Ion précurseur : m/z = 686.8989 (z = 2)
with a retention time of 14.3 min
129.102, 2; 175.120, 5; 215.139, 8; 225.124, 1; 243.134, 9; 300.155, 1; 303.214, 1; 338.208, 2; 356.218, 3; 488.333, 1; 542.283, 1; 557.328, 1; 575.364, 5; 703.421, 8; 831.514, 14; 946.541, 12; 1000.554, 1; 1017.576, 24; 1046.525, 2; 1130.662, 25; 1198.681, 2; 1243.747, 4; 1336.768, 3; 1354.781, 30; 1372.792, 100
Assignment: EIIADKQSGKKR, firm, 99%
PTMs: none
Elemental formula: C58H105N19O19
Precursor error: -0.1 ppm
Bonds covered: 10 of 11
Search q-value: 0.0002
Organism: Homo sapiens
Observed mass: 1371.783 Da
Order taken from the database: G9-K10
Peak assignments:
129.102, 2 none; 175.120, 5 y1+; 215.139, 8 a2+; 225.124, 1 b2-H2O+; 243.134, 9 b2+; 300.155, 1 int(IAD); 303.214, 1 y2+; 338.208, 2 b3-H2O+; 356.218, 3 b3+; 488.333, 1 y4+; 542.283, 1 b5+; 557.328, 1 y10-NH3++; 575.364, 5 y5+; 703.421, 8 y6+; 831.514, 14 y7+; 946.541, 12 y8+; 1000.554, 1 y9-NH3+; 1017.576, 24 y9+; 1046.525, 2 none; 1130.662, 25 y10+; 1198.681, 2 b11+; 1243.747, 4 y11+; 1336.768, 3 none; 1354.781, 30 none; 1372.792, 100 precursor+

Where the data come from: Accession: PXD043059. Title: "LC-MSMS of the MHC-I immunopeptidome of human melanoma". Organism: Homo sapiens. Recorded for this sample: extract: MHC class I immunoprecipitated peptides. No protease was added before measurement. The measurements were made on orbitrap.